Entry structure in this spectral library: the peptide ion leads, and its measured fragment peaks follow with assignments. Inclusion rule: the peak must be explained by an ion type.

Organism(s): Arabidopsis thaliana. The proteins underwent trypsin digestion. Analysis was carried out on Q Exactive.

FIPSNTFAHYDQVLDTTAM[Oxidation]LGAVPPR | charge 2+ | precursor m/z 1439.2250
175.120	13	y1
352.198	10	y3-NH3
369.226	100	y3
400.185	8	internal PSNT
468.297	10	y4
547.251	7	internal PSNTF
596.354	13	y6
618.290	9	internal PSNTFA
1015.505	19	b9
1065.614	24	y11-CH4SO
1129.610	20	y11
1178.564	12	b10
1180.632	11	y12-CH4SO
1244.633	11	y12
1277.138	42	y24-CH4SO++
1309.137	46	y24++
1357.723	15	y13
1407.214	53	prec-CH4SO++
1421.658	10	b12
1430.705	15	prec-NH3++
1584.848	11	y15
1635.873	16	y16-CH4SO
1699.874	15	y16
1748.844	12	b15
1862.952	14	y17
1935.998	16	y18-CH4SO
2000.000	14	y18
2007.037	8	y19-CH4SO
P(correct): 0.99

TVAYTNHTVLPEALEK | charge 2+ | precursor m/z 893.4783
129.103	30	y1-H2O
130.087	22	y1-NH3
136.077	12	immonium Y
147.114	38	y1
173.130	54	a2
201.124	49	b2
227.104	23	internal PE
239.116	14	internal HT
258.146	40	y2-H2O
272.162	46	b3
276.157	31	y2
298.141	30	internal PEA
389.241	23	y3
411.228	11	internal LPEA
460.280	40	y4
540.272	12	internal PEALE
686.376	100	y6
757.902	10	y13++
759.384	11	a7
784.907	11	y14-NH3++
787.382	23	b7
793.420	25	y14++
799.464	35	y7
884.480	14	prec-H2O++
884.972	19	prec-NH3++
888.425	26	b8
898.527	23	y8
969.482	18	b9-H2O
987.492	37	b9
999.580	38	y9
1082.557	11	b10-H2O
1083.554	16	b10-NH3
1100.579	74	b10
1136.634	24	y10
1250.674	16	y11
1351.738	20	y12
1397.717	18	b13
P(correct): 0.99

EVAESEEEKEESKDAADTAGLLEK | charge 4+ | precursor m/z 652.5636
129.103	60	y1-H2O
130.087	12	y1-NH3
147.113	29	y1
155.082	12	internal TA-H2O
173.093	45	internal TA
189.088	16	internal ES-CO
199.073	11	internal ES-H2O
201.089	70	internal AE
201.124	100	a2
211.109	20	b2-H2O
217.083	26	internal ES
229.119	20	b2
258.146	27	y2-H2O
276.156	20	y2
282.146	28	b3-H2O
346.127	14	internal ESE
389.241	24	y3
559.347	53	y5
630.386	31	y6
659.845	14	y13++
727.018	44	y20+++
731.442	32	y7
770.034	16	y21+++
793.714	37	y22+++
846.468	42	y8
917.496	36	y9
981.970	13	y18++
988.548	20	y10
1090.015	15	y20++
1103.570	31	y11
P(correct): 0.99

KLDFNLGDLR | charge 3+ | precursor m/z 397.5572
120.082	27	immonium F
158.093	5	y1-NH3
175.120	20	y1
235.108	8	internal DF-CO
242.186	2	b2
262.120	2	internal FN
263.104	2	internal DF
271.177	5	y2-NH3
286.142	1	internal LGD
288.204	100	y2
339.204	5	b3-H2O
357.214	10	b3
377.149	2	internal DFN
386.204	1	y3-NH3
403.232	17	y3
442.242	1	y4-H2O
460.255	33	y4
476.288	5	a4
486.272	4	b4-H2O
504.284	12	b4
573.330	6	y5
601.300	22	b5-NH3
618.329	9	b5
P(correct): 0.99